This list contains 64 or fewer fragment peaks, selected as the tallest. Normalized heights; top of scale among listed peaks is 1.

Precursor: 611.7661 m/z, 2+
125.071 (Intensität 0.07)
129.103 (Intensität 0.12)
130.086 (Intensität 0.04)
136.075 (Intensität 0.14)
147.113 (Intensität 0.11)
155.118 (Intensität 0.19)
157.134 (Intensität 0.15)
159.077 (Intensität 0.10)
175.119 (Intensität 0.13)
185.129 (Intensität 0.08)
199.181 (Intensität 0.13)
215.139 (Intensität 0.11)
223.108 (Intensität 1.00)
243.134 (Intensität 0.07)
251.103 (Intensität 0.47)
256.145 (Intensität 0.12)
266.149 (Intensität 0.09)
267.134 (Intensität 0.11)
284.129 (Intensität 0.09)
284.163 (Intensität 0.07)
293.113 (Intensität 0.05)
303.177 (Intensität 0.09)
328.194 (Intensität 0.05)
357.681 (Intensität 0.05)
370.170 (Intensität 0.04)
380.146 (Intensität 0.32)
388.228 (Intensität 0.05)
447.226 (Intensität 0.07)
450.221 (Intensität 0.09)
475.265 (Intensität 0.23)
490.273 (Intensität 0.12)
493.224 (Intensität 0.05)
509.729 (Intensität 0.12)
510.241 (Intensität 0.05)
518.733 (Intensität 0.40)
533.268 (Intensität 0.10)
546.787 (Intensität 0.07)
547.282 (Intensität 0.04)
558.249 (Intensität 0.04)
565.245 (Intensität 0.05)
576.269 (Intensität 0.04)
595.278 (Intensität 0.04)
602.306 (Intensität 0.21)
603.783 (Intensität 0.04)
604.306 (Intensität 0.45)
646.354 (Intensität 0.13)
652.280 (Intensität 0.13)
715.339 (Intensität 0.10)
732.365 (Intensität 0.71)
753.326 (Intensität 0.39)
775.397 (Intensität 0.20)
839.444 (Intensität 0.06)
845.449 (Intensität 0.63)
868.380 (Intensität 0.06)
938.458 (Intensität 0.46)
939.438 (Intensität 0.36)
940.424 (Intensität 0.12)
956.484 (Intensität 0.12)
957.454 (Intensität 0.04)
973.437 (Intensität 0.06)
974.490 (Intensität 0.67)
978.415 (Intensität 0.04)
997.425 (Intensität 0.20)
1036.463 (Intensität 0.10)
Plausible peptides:
  DAPWTSN[Deamidated]SSEK (fairly high, 90%)
Formula: C51H75N13O22
Cleavages seen: 7 of 10
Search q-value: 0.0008
Protein match: Vigilin (Hdlbp, Q8VDJ3)
Residues: 1230-1240
Precursor neutral mass: 1221.518 Da
Marked peaks:
- 129.103: y1-H2O+
- 130.086: y1-NH3+
- 147.113: y1+
- 159.077: a2+
- 284.129: b3+
- 450.221: y4+
- 509.729: y9-H2O++
- 518.733: y9++
- 565.245: y5+
- 652.280: y6+
- 753.326: y7+
- 1036.463: y9+

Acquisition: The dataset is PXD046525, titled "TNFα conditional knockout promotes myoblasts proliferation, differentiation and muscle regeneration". Species: Mus musculus. Conditions of this sample: material: primary myoblasts; genotype: floxed control (Tnf flox); time: 2 days differentiation; extract: nuclear protein fraction. Digestion: trypsin. Setup: Orbitrap Exploris 480, HCD.